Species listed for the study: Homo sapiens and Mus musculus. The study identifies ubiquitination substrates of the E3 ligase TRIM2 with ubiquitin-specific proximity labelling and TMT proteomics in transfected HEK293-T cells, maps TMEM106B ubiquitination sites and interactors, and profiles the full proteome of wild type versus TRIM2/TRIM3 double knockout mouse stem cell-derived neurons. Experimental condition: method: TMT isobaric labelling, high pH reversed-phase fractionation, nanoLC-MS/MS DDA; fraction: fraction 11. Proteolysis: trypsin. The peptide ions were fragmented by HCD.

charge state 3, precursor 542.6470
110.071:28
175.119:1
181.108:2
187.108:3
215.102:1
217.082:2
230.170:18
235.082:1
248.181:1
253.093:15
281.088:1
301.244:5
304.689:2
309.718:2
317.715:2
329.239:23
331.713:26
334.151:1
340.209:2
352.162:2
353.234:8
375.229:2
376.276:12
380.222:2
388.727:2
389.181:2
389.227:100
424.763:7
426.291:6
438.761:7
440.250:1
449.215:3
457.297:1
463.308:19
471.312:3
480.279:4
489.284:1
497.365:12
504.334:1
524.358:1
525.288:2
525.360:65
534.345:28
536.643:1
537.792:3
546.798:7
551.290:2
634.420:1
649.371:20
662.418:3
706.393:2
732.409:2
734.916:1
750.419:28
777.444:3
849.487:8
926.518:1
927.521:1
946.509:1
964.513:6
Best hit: [TMT6plex]-VPVHDVTDASK[TMT6plex]
P(correct): 99%
PTMs: a TMT 6/10/11-plex tag on the N-terminus and a TMT 6/10/11-plex tag on K11
Monoisotopic mass: 1624.9190 Da
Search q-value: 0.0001
Observed mass: 1624.919 Da
Order taken from the database: none
Labelled peaks:
m/z 110.071: imm(H)
m/z 187.108: int. DV-CO
m/z 215.102: int. DV
m/z 217.082: int. TD
m/z 230.170: whole tag
m/z 253.093: int. HD
m/z 301.244: a1
m/z 329.239: b1
m/z 331.713: b4++
m/z 352.162: int. VHD
m/z 376.276: y1
m/z 380.222: b5-H2O++
m/z 389.227: b5++
m/z 426.291: b2
m/z 438.761: b6++
m/z 449.215: int. PVHD
m/z 463.308: y2
m/z 480.279: b7-H2O++
m/z 489.284: b7++
m/z 497.365: a3
m/z 525.360: b3
m/z 534.345: y3
m/z 536.643: parent-H2O+++
m/z 537.792: b8-H2O++
m/z 546.798: b8++
m/z 551.290: y8++
m/z 634.420: a4
m/z 649.371: y4
m/z 662.418: b4
m/z 732.409: y5-H2O
m/z 750.419: y5
m/z 777.444: b5
m/z 849.487: y6
m/z 946.509: y7-H2O
m/z 964.513: y7